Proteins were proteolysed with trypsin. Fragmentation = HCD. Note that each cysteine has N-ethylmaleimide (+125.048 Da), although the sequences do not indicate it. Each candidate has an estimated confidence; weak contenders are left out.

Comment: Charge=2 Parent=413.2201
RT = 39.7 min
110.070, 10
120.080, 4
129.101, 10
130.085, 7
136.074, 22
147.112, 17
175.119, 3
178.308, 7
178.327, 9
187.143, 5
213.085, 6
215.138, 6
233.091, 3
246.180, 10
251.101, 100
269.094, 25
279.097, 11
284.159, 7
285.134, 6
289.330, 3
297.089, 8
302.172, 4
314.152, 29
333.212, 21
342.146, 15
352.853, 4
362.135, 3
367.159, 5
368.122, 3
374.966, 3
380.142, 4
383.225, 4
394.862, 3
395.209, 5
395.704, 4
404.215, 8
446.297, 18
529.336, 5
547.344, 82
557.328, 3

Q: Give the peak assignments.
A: 129.101 (y1-H2O), 130.085 (y1-NH3), 136.074 (imm Y), 147.112 (y1), 215.138 (y4-NH3++), 246.180 (y2), 251.101 (a2), 279.097 (b2), 284.159 (internal TLS-H2O), 302.172 (internal TLS), 333.212 (y3), 362.135 (b3-H2O), 380.142 (b3), 404.215 (p-H2O++), 446.297 (y4), 529.336 (y5-H2O), 547.344 (y5)

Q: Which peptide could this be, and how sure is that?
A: DYTLSVK (strong)